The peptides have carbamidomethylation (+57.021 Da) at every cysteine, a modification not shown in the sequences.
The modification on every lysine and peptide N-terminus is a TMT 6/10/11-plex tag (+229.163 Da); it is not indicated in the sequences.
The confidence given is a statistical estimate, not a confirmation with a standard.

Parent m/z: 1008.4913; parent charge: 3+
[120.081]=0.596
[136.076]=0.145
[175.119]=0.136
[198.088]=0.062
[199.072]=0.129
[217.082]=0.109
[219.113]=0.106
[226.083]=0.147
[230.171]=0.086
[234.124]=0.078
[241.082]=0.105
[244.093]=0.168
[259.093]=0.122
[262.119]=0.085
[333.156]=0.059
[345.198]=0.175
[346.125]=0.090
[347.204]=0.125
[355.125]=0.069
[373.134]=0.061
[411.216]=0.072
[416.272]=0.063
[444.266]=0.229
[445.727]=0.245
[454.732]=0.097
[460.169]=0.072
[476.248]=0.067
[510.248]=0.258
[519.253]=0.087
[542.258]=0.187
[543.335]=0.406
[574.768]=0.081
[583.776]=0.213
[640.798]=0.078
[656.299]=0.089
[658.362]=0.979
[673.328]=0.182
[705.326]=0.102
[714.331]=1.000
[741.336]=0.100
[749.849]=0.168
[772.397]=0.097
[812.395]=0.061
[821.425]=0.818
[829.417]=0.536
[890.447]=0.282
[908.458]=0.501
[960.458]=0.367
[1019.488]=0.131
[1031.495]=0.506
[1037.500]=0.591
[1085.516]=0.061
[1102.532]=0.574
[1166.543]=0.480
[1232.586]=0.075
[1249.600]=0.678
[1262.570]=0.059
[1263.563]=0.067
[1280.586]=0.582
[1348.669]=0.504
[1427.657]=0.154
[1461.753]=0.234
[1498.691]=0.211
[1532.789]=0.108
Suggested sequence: DVVDYSEENFAIVFAAM(+15.99)GVNMETAR
Match probability: 70%
Lower-ranked matches: DVVDYSEENFAIVFAAMGVNM(+15.99)ETAR 15%
Positional isomers that this scan does not fully resolve.
Species: Homo sapiens
Identified fragments (best match): y1 +R = 175.119 | y3 +TA = 347.204 | y4 +E = 476.248 | b1 +D = 345.198 | b2 +V = 444.266 | b3 +V = 543.335 | b4 +D = 658.362 | b5 +Y = 821.425 | b6 +S = 908.458 | b7 +E = 1037.500 | b8 +E = 1166.543 | b9 +N = 1280.586 | b10 +F = 1427.657 | b11 +A = 1498.691 | y9-CH4SO = 960.458 | y10-CH4SO = 1031.495 | y11-CH4SO = 1102.532 | y11-H2O^2 = 574.768 | y12-CH4SO = 1249.600 | y13-CH4SO = 1348.669 | y14-CH4SO = 1461.753 | y15-CH4SO = 1532.789 | b6-H2O = 890.447 | b7-H2O = 1019.488 | b9-H2O = 1262.570 | b9-NH3 = 1263.563 | a2 = 416.272 | int(SE-H2O) = 199.072 | int(SE) = 217.082 | int(FA) = 219.113 | int(EN-H2O) = 226.083 | int(NF-CO) = 234.124 | int(EE-H2O) = 241.082 | int(EN) = 244.093 | int(EE) = 259.093 | int(NF) = 262.119 | int(NFA) = 333.156 | int(SEE) = 346.125 | int(EEN-H2O) = 355.125 | int(EEN) = 373.134 | int(SEEN) = 460.169 | imm(F) = 120.081 | imm(Y) = 136.076 | tag ion = 230.171

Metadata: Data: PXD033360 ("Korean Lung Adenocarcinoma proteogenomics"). Sample from Homo sapiens. The sample: material: lung tissue; clinical group: never-smoker lung adenocarcinoma without EGFR or ALK alteration; extract: tryptic peptides, high-pH reversed-phase fraction, global proteome; fraction: 18. Proteolysis was carried out with trypsin. How were the spectra acquired? On Q Exactive, using HCD.